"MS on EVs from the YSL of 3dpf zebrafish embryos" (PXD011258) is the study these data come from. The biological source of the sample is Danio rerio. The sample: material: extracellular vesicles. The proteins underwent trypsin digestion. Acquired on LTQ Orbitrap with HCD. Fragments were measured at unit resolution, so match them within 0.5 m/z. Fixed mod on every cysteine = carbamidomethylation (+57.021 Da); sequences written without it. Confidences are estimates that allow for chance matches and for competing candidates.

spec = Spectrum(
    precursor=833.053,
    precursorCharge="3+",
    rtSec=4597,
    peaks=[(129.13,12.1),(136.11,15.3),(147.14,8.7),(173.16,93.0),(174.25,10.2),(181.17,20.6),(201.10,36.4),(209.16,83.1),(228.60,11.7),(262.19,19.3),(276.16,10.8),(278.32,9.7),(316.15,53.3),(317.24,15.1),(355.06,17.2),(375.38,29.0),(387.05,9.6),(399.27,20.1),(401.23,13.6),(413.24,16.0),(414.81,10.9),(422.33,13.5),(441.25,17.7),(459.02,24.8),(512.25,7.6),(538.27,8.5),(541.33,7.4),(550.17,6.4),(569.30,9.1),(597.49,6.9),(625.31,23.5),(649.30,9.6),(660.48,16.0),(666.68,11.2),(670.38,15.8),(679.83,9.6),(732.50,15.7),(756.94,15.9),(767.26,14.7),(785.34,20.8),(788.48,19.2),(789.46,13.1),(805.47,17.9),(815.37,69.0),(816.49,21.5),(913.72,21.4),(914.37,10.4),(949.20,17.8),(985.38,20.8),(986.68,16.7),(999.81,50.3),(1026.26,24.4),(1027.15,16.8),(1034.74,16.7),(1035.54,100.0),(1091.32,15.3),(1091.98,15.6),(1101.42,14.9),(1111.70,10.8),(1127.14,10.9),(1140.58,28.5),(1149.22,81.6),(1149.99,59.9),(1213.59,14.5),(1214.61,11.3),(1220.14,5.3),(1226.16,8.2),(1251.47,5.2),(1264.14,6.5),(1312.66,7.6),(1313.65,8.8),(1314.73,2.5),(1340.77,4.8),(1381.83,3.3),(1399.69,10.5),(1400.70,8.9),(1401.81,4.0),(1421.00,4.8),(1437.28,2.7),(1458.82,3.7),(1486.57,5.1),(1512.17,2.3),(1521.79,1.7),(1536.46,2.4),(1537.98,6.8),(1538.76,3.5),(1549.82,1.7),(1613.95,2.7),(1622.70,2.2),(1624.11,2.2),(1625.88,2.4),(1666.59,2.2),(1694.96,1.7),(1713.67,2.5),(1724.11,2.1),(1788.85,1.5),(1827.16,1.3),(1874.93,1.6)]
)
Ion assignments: y2 at 276.16; y3 at 413.24; y5 at 625.31; y6 at 785.34; y10 at 1213.59; y11 at 1312.66; y12 at 1399.69; y15++ at 913.72; y16++ at 949.20; y17++ at 999.81; y17+++ at 666.68; y19++ at 1091.98; y20++ at 1149.22; b2 at 201.10; b3 at 316.15; b14++ at 756.94; b15 at 1625.88; b20++ at 1111.70; y6-H2O at 767.26; a2 at 173.16; a4 at 401.23; y8 or b18++ at 985.38; y10 isotope at 1214.61; y12 isotope at 1400.70
Candidates, best first:
1) SIDIATACEHSVLDLSCPDHTR (99%)
Elemental formula: C102H165N31O38S2; Bonds covered: 14 of 21; Protein's organism: Danio rerio